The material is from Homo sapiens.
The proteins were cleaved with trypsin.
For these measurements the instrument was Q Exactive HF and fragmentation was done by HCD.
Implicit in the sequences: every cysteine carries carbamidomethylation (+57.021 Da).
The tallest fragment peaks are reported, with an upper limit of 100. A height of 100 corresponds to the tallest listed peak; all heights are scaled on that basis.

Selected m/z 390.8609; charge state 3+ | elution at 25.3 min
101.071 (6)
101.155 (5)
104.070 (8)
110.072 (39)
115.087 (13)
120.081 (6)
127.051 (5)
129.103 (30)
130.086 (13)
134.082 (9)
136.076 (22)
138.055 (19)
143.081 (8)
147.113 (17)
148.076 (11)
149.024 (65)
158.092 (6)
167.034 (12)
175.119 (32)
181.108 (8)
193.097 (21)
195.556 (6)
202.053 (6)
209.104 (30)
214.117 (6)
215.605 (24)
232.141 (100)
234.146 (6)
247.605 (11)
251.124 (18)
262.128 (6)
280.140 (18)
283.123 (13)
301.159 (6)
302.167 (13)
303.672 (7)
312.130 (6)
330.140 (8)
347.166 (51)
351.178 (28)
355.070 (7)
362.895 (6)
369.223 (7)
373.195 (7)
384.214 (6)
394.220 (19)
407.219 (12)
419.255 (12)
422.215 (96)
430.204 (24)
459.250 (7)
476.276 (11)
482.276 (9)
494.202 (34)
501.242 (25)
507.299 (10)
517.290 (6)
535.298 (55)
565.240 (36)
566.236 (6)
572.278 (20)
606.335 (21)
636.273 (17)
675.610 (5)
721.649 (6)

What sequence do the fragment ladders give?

The neutral mass calculated from the precursor m/z 390.8609 and charge 3+ is 1169.561 Da.

The y-ion series, read from the C-terminus, with a start of 19.018 (water plus a proton):
y1 175.119: +156.101 = R
y2 232.141: +57.022 = G
y3 347.166: +115.025 = maybe D
y4 494.202: +147.036 = M(+15.99)
y5 565.240: +71.038 = A
y6 636.273: +71.033 = A
From: last y ion; to: whole peptide (MH+); difference: 534.30 = an open gap

b series, N-terminal residue first, counted from a proton (1.007):
b2 209.104: +208.097 = possibly A + H
b3 280.140: +71.036 = A
b4 351.178: +71.038 = A
b5 422.215: +71.037 = A
b6 535.298: +113.083 = L/I
b7 606.335: +71.037 = A

The steps fix {208.097}AAALAAM[+15.9949]{115.025}GR, where a mass stands for residues that they leave open. I and L are not distinguished.

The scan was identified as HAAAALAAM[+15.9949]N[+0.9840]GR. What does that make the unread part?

208.097 Da is HA, whose residues add up to 208.096.
115.025 Da is N[+0.9840], whose residues add up to 115.027.
The peptide's calculated mass is 1169.561 Da.

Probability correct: 99%
Identified fragments: 232.141 (y_2), 422.215 (b_5), 535.298 (b_6), 347.166 (y_3), 110.072 (imm(H)), 565.240 (y_5), 494.202 (y_4), 175.119 (y_1), 209.104 (b_2), 351.178 (b_4), 501.242 (y_5-CH4SO), 430.204 (y_4-CH4SO), 215.605 (y_4-CH4SO²⁺), 606.335 (b_7), 572.278 (y_6-CH4SO), 394.220 (a_5), 251.124 (y_5-CH4SO²⁺), 280.140 (b_3), 636.273 (y_6), 115.087 (int AA-CO), 283.123 (y_5²⁺), 247.605 (y_4²⁺), 330.140 (y_3-NH3), 143.081 (int AA), 181.108 (a_2), 303.672 (b_7²⁺), 262.128 (b_3-H2O), 158.092 (y_1-NH3), 214.117 (int AAA), 517.290 (b_6-H2O)